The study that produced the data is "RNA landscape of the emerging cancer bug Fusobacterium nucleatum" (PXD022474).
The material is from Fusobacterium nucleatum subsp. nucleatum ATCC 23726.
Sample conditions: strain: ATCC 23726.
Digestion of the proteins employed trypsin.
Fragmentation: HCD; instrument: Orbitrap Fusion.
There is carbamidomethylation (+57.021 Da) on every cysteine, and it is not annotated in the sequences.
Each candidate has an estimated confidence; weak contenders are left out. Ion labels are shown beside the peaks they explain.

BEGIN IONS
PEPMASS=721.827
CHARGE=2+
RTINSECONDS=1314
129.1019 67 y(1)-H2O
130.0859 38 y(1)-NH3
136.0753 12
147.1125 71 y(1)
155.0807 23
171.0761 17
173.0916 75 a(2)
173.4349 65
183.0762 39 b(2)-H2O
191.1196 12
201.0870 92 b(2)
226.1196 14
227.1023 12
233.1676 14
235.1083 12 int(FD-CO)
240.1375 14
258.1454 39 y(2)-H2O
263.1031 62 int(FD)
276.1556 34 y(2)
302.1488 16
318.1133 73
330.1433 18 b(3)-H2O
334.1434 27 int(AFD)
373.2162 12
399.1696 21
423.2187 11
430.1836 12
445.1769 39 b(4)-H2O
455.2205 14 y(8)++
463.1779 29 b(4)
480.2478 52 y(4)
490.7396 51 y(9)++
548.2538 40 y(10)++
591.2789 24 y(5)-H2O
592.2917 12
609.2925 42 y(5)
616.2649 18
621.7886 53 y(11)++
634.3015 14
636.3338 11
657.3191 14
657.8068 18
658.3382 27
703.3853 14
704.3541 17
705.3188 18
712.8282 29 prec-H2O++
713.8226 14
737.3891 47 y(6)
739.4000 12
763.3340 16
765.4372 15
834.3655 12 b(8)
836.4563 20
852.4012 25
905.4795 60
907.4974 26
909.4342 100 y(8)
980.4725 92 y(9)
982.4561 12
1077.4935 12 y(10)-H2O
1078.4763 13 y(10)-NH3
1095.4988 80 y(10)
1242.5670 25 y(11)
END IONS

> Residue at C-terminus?
Lysine, i.e. K.

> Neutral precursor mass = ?
It is 1441.639 Da, since (m/z − 1.00728) × 2 gives that value.

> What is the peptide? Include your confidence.
EAFDAGDKEGFEK
Probability: 0.99

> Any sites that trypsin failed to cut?
After K8; 1 in total.

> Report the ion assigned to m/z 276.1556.
The signal at m/z 276.1556 is annotated y(2): the last 2 residues (EK), charge 1+.